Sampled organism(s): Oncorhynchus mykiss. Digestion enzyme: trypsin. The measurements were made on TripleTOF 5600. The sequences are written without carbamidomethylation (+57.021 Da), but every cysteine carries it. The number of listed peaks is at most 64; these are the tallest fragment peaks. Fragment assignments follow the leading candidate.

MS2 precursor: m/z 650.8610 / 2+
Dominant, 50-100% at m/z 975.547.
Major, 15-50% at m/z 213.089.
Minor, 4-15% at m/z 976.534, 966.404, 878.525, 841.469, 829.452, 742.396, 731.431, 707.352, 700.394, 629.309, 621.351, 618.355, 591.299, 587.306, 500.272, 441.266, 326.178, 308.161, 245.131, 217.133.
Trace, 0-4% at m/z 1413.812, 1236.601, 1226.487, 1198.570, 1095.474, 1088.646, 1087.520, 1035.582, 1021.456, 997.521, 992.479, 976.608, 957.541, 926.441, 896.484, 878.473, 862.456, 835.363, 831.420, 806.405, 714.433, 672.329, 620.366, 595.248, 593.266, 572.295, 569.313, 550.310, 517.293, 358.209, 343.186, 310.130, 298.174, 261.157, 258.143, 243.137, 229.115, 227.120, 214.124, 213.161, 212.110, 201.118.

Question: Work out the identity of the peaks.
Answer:
y4: 517.293
y5: 618.355
y6: 731.431
y8: 975.547
y9: 1088.646
b2: 213.089
y2-H2O: 258.143
y4-NH3: 500.272
y8-H2O: 957.541
b3-H2O: 308.161
a3: 298.174
int(PF-CO): 217.133
int(LE): 243.137
int(PF): 245.131

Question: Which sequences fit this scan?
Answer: DPIPFLTQLEK (almost certain)

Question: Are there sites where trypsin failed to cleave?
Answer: No.

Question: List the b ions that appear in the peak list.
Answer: b2.

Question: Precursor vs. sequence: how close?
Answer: That is an error of 0.0 ppm, since the calculated m/z is 650.8610.